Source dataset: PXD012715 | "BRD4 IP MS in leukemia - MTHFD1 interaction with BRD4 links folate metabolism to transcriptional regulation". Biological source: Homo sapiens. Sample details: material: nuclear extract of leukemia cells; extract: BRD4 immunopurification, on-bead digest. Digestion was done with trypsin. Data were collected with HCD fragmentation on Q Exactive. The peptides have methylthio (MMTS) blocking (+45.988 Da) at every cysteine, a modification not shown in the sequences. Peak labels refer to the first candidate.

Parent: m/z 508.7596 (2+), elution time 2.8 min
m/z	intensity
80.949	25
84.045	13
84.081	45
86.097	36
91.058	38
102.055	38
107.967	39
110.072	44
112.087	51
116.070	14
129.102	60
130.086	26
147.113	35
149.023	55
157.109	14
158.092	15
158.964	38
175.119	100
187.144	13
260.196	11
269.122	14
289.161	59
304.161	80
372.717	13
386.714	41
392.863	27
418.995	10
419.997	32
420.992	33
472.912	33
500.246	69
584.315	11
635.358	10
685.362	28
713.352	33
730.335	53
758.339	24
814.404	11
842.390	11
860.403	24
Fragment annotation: Imm-E-H2O at 84.05, Imm-E at 102.06, Imm-R-NH3 at 112.09, y1-H2O at 157.11, y1-NH3 at 158.09, y1 at 175.12, b2-NH3 at 269.12, y2 at 304.16, p-NH3²⁺ at 500.25, b5 at 584.32, a6 at 685.36, b6 at 713.35, a7 at 814.40, b7 at 842.39, y7 at 860.40
Call: REAVQEER
Assignment confidence: secure
Next best: none close
Formula: C40H69N15O16
Calculated mass: 1015.5047 Da
Mass error: -0.0 ppm
Explained intensity: 38%
Measured neutral mass: 1015.505 Da